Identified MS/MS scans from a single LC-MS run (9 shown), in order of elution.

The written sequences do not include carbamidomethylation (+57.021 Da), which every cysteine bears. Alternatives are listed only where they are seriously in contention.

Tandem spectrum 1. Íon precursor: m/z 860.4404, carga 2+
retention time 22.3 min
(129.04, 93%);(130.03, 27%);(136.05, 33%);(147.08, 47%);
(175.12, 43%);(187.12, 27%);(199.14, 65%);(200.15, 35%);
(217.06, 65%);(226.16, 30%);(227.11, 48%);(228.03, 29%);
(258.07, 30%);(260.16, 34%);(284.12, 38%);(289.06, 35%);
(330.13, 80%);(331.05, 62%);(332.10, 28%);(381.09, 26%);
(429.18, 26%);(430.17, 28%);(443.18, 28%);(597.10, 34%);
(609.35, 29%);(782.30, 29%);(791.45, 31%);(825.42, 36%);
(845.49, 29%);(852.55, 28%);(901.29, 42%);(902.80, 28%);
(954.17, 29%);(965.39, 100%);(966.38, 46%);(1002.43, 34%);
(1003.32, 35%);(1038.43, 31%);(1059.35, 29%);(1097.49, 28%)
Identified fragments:
ion	m/z
y1+ +R	175.12
y4+ +FM[Oxidation]Q	597.10
y8+	965.39
b2+ +II	227.11
b8+	852.55
a2+	199.14
y8+ M+1	966.38
Interpretation: IIEQLGTPSPSFM[Oxidation]QR (0.90)
Mods: oxidation on M13
Bond coverage: 5 of 14
Organism: Drosophila melanogaster

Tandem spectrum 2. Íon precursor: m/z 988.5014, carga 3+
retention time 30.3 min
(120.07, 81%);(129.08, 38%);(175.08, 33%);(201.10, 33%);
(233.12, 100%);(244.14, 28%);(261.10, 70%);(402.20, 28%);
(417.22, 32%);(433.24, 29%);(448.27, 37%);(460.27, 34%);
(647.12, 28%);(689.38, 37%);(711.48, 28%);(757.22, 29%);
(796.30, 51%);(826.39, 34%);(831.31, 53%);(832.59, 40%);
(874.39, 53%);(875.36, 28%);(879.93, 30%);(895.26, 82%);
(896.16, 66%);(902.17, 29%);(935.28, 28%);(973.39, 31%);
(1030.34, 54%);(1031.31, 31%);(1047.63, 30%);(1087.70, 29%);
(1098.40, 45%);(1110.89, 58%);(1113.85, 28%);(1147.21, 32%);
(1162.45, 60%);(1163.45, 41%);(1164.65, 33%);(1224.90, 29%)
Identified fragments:
ion	m/z
y1+ +R	175.08
y3+ +NQ	417.22
y7+	895.26
y7++	448.27
y10+ +PAV	1162.45
y16++	879.93
y21++	1110.89
b2+ +FL	261.10
b5+ +AGA	460.27
b15++	647.12
b2-NH3+	244.14
a2+	233.12
immonium F	120.07
y10+ M+1	1163.45
Interpretation: FLAGAGGGLGSIFGSAHSTLPAVPM[Oxidation]AYNQR (0.90)
Mods: oxidation on M25
Bond coverage: 9 of 29

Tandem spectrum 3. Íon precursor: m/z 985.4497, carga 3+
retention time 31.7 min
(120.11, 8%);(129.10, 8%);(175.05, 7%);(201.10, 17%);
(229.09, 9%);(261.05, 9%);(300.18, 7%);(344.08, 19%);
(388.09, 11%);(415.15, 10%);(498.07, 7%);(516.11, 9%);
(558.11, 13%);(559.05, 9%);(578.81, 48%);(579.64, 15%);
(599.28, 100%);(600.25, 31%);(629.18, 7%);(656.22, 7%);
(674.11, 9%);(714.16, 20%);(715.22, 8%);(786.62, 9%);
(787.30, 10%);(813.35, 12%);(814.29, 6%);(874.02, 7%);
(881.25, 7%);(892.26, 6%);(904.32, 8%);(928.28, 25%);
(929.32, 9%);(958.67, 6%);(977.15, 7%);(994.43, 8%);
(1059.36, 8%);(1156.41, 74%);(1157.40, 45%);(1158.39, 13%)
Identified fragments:
ion	m/z
y1+ +R	175.05
y5+	599.28
y5++	300.18
y6+ +D	714.16
y7+ +V	813.35
y8+ +D	928.28
y9+ +M	1059.36
y10+ +P	1156.41
y10++	578.81
y17++	958.67
b2+ +ME	261.05
b9+	892.26
y2-NH3+	229.09
b3-H2O+	344.08
b5-H2O+	516.11
b7-H2O+	674.11
b8-H2O+	787.30
immonium F	120.11
y5+ M+1	600.25
y6+ M+1	715.22
y7+ M+1	814.29
y8+ M+1	929.32
y10+ M+1	1157.40
Interpretation: METTASALSFMQSQGDIPMDVDPQQAR (0.90)
Mods: none
Bond coverage: 10 of 26
Organism: Drosophila melanogaster

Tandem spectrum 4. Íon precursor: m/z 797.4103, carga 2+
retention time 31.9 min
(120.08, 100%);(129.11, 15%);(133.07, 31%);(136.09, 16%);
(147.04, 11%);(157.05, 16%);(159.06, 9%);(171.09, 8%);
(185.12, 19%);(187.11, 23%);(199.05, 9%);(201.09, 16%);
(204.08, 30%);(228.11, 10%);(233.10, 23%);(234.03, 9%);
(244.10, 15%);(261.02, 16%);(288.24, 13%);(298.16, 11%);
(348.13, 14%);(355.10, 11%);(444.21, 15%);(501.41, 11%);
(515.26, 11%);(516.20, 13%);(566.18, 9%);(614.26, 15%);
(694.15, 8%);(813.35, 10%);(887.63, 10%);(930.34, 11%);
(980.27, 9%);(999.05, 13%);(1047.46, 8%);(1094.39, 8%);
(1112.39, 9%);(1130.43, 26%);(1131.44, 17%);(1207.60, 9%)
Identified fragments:
ion	m/z
y1+ +N	133.07
y2+ +A	204.08
b2+ +IA	185.12
b3+ +L	298.16
b11+	930.34
b13+ +AE	1130.43
y2-NH3+	187.11
b10-H2O+	813.35
a2+	157.05
a6+	515.26
immonium F	120.08
b13+ M+1	1131.44
Interpretation: IALSTGGGSSVAEFLAN (0.90)
Mods: none
Bond coverage: 6 of 16

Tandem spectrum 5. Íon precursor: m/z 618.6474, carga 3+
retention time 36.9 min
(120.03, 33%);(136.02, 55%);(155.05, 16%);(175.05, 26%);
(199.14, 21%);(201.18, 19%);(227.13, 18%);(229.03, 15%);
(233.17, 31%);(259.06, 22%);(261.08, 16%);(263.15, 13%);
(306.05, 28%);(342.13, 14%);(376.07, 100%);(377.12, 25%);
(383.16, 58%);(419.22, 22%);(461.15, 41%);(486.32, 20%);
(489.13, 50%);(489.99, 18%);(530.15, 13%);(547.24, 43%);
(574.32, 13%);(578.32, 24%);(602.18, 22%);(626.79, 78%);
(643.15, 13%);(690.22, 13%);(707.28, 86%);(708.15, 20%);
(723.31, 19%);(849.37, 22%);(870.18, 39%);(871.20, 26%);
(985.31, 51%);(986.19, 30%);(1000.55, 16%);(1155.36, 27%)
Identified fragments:
ion	m/z
y1+ +R	175.05
y2+ +M	306.05
y3+ +I	419.22
y4+ +Q	547.24
y5+ +C	707.28
y6+ +Y	870.18
y7+ +D	985.31
y9+ +GL	1155.36
y9++	578.32
y10++ +P	626.79
b2+ +LF	261.08
b3+ +D	376.07
b4+ +I	489.13
b5+ +I	602.18
b10++	574.32
y4-NH3+	530.15
y5-NH3+	690.22
a2+	233.17
a4+	461.15
immonium F	120.03
immonium Y	136.02
b3+ M+1	377.12
b4+ M+1	489.99
y5+ M+1	708.15
y6+ M+1	871.20
y7+ M+1	986.19
Interpretation: LFDIIPGLDYCQIMR (0.99)
Mods: only the fixed ones
Bond coverage: 12 of 14
Organism: Drosophila melanogaster

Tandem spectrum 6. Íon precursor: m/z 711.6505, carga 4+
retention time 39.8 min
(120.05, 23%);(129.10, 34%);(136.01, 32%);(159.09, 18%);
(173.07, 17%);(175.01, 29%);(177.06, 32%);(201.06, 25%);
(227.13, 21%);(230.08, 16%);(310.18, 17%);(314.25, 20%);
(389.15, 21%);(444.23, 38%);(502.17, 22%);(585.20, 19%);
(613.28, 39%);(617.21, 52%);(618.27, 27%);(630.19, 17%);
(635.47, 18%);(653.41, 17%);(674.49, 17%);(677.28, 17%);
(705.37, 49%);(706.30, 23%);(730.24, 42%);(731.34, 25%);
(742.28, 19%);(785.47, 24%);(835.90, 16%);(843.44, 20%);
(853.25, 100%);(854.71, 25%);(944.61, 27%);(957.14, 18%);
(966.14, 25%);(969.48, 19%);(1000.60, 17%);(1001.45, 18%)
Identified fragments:
ion	m/z
y1+ +R	175.01
y3+ +VD	389.15
y4+ +I	502.17
y5+ +D	617.21
y6+ +L	730.24
y7+ +L	843.44
y17++	957.14
b7+	705.37
b18++	944.61
b18+++	630.19
b19++ +I	1001.45
a7+	677.28
y5+ M+1	618.27
b7+ M+1	706.30
y6+ M+1	731.34
Interpretation: HVNLLGAPETVATIKDVEILLDIVDR (0.90)
Mods: none
Bond coverage: 9 of 25

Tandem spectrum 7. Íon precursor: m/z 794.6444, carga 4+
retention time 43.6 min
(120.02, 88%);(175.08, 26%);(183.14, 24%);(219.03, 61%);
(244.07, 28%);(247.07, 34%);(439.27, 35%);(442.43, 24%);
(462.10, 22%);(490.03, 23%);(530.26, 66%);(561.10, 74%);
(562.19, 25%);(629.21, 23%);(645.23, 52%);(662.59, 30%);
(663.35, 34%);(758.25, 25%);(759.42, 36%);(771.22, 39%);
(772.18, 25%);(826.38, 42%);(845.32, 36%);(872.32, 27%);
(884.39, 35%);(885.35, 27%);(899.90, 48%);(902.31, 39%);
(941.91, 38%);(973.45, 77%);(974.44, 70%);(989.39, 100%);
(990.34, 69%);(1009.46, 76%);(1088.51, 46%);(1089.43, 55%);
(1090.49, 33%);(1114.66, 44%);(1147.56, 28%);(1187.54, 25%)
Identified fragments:
ion	m/z
y1+ +R	175.08
y4+ +NQL	530.26
y5+ +D	645.23
y6+ +L	758.25
y7+ +S	845.32
y8+ +G	902.31
y9+ +S	989.39
y10+ +V	1088.51
y11+ +V	1187.54
y15++	826.38
y16++ +M[Oxidation]	899.90
y17++ +F	973.45
y18++ +A	1009.46
y19++ +C	1089.43
y23+++	872.32
b2+ +FV	247.07
b4+ +QD	490.03
b5+ +A	561.10
b7+ +PL	771.22
b8+ +L	884.39
a2+	219.03
a4+	462.10
immonium F	120.02
b5+ M+1	562.19
b7+ M+1	772.18
y9+ M+1	990.34
Interpretation: FVQDAPLLDCAFM[Oxidation]DIVHVVSGSLDNQLR (0.99)
Mods: oxidation on M13
Bond coverage: 19 of 27
Organism: Drosophila melanogaster

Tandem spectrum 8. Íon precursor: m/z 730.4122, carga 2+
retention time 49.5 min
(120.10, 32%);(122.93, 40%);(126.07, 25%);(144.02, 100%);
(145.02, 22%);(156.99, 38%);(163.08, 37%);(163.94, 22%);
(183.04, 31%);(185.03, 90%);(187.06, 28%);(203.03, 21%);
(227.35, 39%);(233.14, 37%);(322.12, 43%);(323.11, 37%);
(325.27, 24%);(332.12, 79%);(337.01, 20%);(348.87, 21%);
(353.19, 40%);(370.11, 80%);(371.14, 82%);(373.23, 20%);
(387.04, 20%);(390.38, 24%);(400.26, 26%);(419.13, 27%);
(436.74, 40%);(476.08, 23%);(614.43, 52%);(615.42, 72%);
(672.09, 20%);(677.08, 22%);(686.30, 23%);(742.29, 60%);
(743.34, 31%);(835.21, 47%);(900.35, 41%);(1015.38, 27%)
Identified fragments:
ion	m/z
y4+	419.13
y7+ +PLL	742.29
y9+ +GT	900.35
y10+ +D	1015.38
b2+ +AI	185.03
a2+	156.99
y3+ or b3+	332.12
immonium F	120.10
y7+ M+1	743.34
Interpretation: AIFIDGTPLLSANK (0.90)
Mods: none
Bond coverage: 5 of 13
Organism: Drosophila melanogaster

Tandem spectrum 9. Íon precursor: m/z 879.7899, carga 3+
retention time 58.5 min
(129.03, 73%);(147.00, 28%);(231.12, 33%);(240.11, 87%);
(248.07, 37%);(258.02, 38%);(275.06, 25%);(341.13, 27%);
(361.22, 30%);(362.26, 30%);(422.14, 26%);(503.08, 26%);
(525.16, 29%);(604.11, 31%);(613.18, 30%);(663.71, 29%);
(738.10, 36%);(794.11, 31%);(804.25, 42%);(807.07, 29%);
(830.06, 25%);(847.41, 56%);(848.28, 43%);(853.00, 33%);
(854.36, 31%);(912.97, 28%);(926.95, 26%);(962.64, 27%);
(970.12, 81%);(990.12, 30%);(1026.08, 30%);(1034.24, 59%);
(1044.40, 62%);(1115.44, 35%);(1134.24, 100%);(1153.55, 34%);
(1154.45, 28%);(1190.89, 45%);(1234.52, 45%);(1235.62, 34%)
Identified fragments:
ion	m/z
y1+ +K	147.00
y2+ +K	275.06
y4++ +VS	231.12
y10+	1044.40
y11+ +A	1115.44
y16++	853.00
y17++ +F	926.95
y18++ +S	970.12
y19++ +Q	1034.24
y21++ +SL	1134.24
y22++ +I	1190.89
y22+++	794.11
b3+ +GTV	258.02
y1-H2O+	129.03
y15-H2O+++	525.16
Interpretation: GTVISLQSFLCNSDAPVGTTQVSKK (0.99)
Mods: only the fixed ones
Bond coverage: 11 of 24
Organism: Drosophila melanogaster

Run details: Species in the dataset: Drosophila melanogaster and Homo sapiens. The study identifies INTS13 germline variants in families with an oral-facial-digital ciliopathy and tests how they affect Integrator complex assembly. These runs are affinity pull-downs from nuclear extracts of S2 cells expressing tagged wild-type INTS13, the two patient-derived INTS13 variants, or INTS15, compared with control pull-downs, to identify co-purifying Integrator subunits. Sample conditions: strain: S2. The digest was prepared with trypsin. Note that the instrument was Orbitrap Fusion. Fragment tolerance: 0.5 m/z.